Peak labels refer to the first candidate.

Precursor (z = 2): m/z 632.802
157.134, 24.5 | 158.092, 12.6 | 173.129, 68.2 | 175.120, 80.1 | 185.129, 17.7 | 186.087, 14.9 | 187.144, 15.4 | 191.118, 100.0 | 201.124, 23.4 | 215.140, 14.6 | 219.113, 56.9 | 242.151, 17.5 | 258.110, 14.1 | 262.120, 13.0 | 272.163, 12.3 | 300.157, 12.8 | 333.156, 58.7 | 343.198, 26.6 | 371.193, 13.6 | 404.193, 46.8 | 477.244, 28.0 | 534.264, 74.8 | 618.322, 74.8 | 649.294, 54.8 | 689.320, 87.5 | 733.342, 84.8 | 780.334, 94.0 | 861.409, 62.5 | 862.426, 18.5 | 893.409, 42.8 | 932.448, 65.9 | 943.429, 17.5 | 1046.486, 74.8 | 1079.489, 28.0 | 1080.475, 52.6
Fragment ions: {"158.09": "y1-NH3", "175.12": "y1", "186.09": "internal-NA", "187.14": "internal-TL-CO", "191.12": "a2", "215.14": "internal-TL", "219.11": "b2", "262.12": "internal-FN", "333.16": "b3", "404.19": "b4", "618.32": "y5", "733.34": "y6", "861.41": "b8", "932.45": "y8", "1046.49": "y9"}
Top candidate: AFNAQDTLNDR - confident
Calculated mass: 1263.5844 Da
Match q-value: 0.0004
From protein: ABC transporter (THAPSDRAFT_bd790, B8LEB2)

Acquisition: Conditions of this sample: organism: Thalassiosira pseudonana; strain: CCMP1335; material: whole cells; treatment: cobalt added (no zinc); time: log phase; medium: EDTA-buffered trace metal seawater medium. Proteolytic enzyme: trypsin. Instrument | Q Exactive.